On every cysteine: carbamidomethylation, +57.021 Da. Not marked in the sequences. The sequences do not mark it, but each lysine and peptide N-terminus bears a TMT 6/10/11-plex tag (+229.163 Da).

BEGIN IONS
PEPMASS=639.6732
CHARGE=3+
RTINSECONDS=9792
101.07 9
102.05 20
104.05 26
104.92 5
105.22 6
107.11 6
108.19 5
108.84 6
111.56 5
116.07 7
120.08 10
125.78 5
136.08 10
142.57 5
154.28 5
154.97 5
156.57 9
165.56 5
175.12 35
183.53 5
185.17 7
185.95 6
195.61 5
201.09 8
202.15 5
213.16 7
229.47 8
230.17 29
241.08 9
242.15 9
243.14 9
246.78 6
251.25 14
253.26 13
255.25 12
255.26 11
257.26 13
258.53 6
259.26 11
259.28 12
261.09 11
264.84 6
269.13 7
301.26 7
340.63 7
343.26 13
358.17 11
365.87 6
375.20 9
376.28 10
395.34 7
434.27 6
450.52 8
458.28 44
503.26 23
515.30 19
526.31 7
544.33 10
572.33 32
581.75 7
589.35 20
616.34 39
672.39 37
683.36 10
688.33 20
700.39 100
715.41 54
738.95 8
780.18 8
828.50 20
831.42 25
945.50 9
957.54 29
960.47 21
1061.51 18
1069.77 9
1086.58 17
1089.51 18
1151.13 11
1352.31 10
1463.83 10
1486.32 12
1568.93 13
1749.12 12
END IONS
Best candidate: IN[Deamidated]GGQMEELVLQAER (fairly high, 90%)
PTMs: deamidation on N2; Formula: C78[13C]4H138N21[15N]O28S; Monoisotopic mass: 1915.9876 Da; Bond coverage: 13 of 14; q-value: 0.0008; Source protein: NADH dehydrogenase (Ubiquinone) 1 alpha subcomplex subunit 5 (MGAL_10B064617, A0A8B6FVU5); Position in protein: 85-99; Protein's organism: Mytilus galloprovincialis; Observed mass: 1915.998 Da
Fragment annotation: 700.39 (b5); 715.41 (y6); 458.28 (b2); 616.34 (y5); 672.39 (a5); 175.12 (y1); 572.33 (b4); 230.17 (intact tag); 957.54 (y8); 104.05 (immonium M); 831.42 (b6); 503.26 (y4); 960.47 (b7); 828.50 (y7); 102.05 (immonium E); 515.30 (b3); 1089.51 (b8); 1061.51 (a8); 1086.58 (y9); 343.26 (b1); 261.09 (internal-ME); 358.17 (y3-NH3); 544.33 (a4); 683.36 (b5-NH3); 242.15 (internal-LQ); 101.07 (immonium Q); 375.20 (y3); 243.14 (internal-EL); 201.09 (internal-AE); 185.17 (internal-LV-CO); 213.16 (internal-LV)

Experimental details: Species: Mytilus galloprovincialis. The sample: material: oocytes; multiplexed conditions: seawater control, DMSO 1.5 M, ethylene glycol 1.5 M, each cryoprotectant with flash freezing or monitored slow freezing; fraction: 3. enzyme=trypsin. Run on LTQ Orbitrap Elite.